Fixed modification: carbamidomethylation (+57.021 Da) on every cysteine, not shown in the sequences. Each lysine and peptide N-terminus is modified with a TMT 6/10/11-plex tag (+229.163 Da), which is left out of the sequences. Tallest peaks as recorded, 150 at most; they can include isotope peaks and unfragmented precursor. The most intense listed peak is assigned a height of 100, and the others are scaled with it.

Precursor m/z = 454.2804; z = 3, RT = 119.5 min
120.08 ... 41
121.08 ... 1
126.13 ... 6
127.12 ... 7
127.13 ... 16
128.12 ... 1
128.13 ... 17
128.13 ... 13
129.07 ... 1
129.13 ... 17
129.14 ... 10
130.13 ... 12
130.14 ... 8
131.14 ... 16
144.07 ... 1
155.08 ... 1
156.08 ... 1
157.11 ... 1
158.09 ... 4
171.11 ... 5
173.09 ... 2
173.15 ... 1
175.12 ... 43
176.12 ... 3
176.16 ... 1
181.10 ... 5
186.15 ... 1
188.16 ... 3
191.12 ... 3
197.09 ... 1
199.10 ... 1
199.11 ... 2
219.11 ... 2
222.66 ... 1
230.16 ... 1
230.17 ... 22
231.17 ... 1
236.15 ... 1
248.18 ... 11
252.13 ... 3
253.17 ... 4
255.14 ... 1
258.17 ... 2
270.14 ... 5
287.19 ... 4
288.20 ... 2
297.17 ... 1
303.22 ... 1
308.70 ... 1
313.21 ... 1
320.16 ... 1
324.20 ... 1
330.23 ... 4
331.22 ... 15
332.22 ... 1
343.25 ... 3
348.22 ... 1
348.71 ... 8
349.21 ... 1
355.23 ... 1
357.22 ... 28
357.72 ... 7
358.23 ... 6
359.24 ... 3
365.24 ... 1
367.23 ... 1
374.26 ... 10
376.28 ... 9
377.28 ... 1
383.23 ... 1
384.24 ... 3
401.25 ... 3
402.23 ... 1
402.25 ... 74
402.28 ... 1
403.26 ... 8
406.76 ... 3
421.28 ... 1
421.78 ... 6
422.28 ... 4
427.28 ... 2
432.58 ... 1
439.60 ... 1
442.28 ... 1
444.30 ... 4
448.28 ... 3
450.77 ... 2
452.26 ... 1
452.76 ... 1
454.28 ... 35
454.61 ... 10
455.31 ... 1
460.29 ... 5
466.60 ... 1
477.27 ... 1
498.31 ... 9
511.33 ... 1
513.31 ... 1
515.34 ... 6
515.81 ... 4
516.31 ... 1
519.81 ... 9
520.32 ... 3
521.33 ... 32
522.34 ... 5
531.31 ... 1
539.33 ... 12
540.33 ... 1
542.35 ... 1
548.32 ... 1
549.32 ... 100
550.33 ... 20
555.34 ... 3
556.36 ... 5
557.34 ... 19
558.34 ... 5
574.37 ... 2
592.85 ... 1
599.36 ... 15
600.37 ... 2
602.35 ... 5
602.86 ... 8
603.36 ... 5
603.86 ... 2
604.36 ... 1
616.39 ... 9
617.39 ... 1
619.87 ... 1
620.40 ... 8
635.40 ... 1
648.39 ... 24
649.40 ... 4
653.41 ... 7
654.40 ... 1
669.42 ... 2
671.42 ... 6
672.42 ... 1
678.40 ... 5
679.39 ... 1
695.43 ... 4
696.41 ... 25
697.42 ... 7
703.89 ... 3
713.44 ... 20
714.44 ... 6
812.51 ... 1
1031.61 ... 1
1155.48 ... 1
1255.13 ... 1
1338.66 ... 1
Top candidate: TAFVPTALRR
Assignment confidence: 98%
Lower-ranked matches: -
PTMs: only the fixed ones; Theoretical neutral mass: 1359.8190 Da; Precursor error: +0.3 ppm; Share of listed intensity explained: 80%; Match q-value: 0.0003; Protein: Long-chain fatty acid transport protein 3 (SLC27A3, Q5K4L6); Organism: Homo sapiens; Precursor neutral mass: 1359.819 Da; Order taken from the database: L8-R9
Annotated peaks:
b3+: 549.32
b2+: 402.25
y1+: 175.12
immonium F: 120.08
precursor+++: 454.28
a3+: 521.33
y6++: 357.22
y6-NH3+: 696.41
b4+: 648.39
intact tag: 230.17
y6+: 713.44
b3+ M+1: 550.33
tag reporter: 128.13
tag reporter: 129.13
tag reporter: 127.13
tag reporter: 131.14
y5-NH3+: 599.36
b1+: 331.22
tag reporter: 128.13
tag reporter: 130.13
int PTALR: 539.33
precursor+++ M+1: 454.61
tag reporter: 129.14
a2+: 374.26
y5+: 616.39
y4-NH3+: 498.31
tag reporter: 130.14
y6-NH3++: 348.71
a4+: 620.40
b2+ M+1: 403.26
tag reporter: 127.12
y6-NH3+ M+1: 697.42
y6++ M+1: 357.72
y6++ M+2: 358.23
y6+ M+1: 714.44
y4+: 515.34
tag reporter: 126.13
int PT-CO: 171.11
a3+ M+1: 522.34
int PTA: 270.14
int PT-H2O: 181.10
y6-H2O+: 695.43
y9++: 515.81
y1-NH3+: 158.09
y3+: 444.30
b4+ M+1: 649.40
b2-H2O+: 384.24
y1+ M+1: 176.12
int PTA-H2O: 252.13
y7++: 406.76
precursor-H2O+++: 448.28
int AF-CO: 191.12
int PT: 199.11
int TA: 173.09
int AF: 219.11
y3-NH3+: 427.28
y5-NH3+ M+1: 600.37
y4++: 258.17
y5+ M+1: 617.39
y1-H2O+: 157.11
y9++ M+1: 516.31
a1+: 303.22
int PTAL: 383.23
y5++: 308.70
y6-NH3++ M+1: 349.21
y6-H2O++: 348.22
intact tag M+1: 231.17
y3++: 222.66
immonium F M+1: 121.08
b3-H2O+: 531.31
int TALR: 442.28
int TA-H2O: 155.08
b1+ M+1: 332.22
tag reporter: 128.12
int PTALR M+1: 540.33
y7+: 812.51

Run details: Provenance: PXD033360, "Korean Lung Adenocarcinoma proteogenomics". Source species: Homo sapiens. Recorded for this sample: material: lung tissue; clinical group: never-smoker lung adenocarcinoma without EGFR or ALK alteration; extract: tryptic peptides, high-pH reversed-phase fraction, global proteome; fraction: 18. Protein cleavage by trypsin. Acquisition details: instrument Q Exactive, fragmentation HCD.